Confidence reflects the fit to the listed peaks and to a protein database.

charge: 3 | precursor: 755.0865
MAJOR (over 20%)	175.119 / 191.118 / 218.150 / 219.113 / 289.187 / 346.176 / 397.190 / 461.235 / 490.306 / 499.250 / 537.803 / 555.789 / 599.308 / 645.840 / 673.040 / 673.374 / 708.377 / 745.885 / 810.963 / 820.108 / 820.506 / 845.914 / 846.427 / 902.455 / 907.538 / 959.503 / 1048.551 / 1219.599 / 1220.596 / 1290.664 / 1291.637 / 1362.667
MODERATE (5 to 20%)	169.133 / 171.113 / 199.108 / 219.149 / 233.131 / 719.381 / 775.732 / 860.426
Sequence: VFPPAMPPPATHLSPALAPVPR
Conf.: 60%
Could also be: anything else - 40%
Annotation: 810.963: y16 2+, 673.374: y20 3+ iso1, 820.506: y8, 907.538: y9, 673.040: y20 3+, 175.119: y1, 219.149: a2

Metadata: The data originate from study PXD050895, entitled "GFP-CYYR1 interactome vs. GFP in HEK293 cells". The origin of the sample is Homo sapiens. GFP-Trap pull-down from transfected HEK293 lysates, on-bead trypsin/LysC digestion, C18 StageTip desalting; nanoLC (50 cm C18, 91 min gradient) on Q Exactive HF-X, data-dependent top-20 HCD, label-free quantification. Sample details: strain: HEK293; material: cell lysate; extract: GFP-Trap affinity pull-down. Peptides were produced with trypsin as the protease. The instrument in this experiment was Q Exactive HF-X; ions were fragmented by HCD.